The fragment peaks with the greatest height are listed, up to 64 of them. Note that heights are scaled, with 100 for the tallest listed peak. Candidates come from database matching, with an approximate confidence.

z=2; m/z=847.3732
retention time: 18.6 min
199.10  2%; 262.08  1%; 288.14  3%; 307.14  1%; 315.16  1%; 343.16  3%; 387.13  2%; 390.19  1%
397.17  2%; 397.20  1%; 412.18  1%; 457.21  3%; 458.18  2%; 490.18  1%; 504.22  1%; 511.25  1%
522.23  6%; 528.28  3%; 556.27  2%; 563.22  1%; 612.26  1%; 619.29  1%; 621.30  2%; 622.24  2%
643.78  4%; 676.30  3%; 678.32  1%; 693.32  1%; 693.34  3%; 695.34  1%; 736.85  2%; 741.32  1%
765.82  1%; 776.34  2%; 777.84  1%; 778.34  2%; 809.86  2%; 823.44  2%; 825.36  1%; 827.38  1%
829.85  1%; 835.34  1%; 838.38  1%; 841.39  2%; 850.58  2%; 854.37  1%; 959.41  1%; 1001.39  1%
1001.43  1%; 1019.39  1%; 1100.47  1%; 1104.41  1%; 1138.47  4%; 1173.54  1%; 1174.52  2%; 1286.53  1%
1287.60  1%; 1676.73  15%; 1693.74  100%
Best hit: AAAENVHC[Carbamidomethyl]YGVNTC[Carbamidomethyl]K
Match confidence: confident, 99%
Close rivals: none in contention
Chemical formula: C69H108N22O24S2
Calculated monoisotopic mass: 1692.7348 Da
Explained intensity: 69%
Bonds covered: 11 of 14
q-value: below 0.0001
Source protein: Silver efflux pump (CCNA_03001, A0A0H3CDN1)
Protein positions: 38-52
Order not shown by the fragments: A3-E4, C14-K15
Peak annotations:
| m/z | ion |
|---|---|
| 307.14 | y2 |
| 315.16 | a4 |
| 343.16 | b4 |
| 390.19 | y3-H2O |
| 457.21 | b5 |
| 504.22 | y4-H2O |
| 522.23 | y4 |
| 528.28 | a6 |
| 556.27 | b6 |
| 619.29 | y10(2+) |
| 621.30 | y5 |
| 643.78 | b12(2+) |
| 676.30 | y11(2+) |
| 678.32 | y6 |
| 693.34 | b7 |
| 765.82 | b14-NH3(2+) |
| 776.34 | y13(2+) |
| 835.34 | b8-H2O |
| 838.38 | prec-H2O(2+) |
| 841.39 | y7 |
| 1001.43 | y8 |
| 1138.47 | y9 |
| 1693.74 | prec |

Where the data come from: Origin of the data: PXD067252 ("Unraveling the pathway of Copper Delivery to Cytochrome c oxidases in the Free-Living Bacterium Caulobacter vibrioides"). Taxonomy: Caulobacter vibrioides NA1000. Experimental condition: strain: NA1000; material: whole cells. The digestion used trypsin. For these measurements the instrument was timsTOF Pro.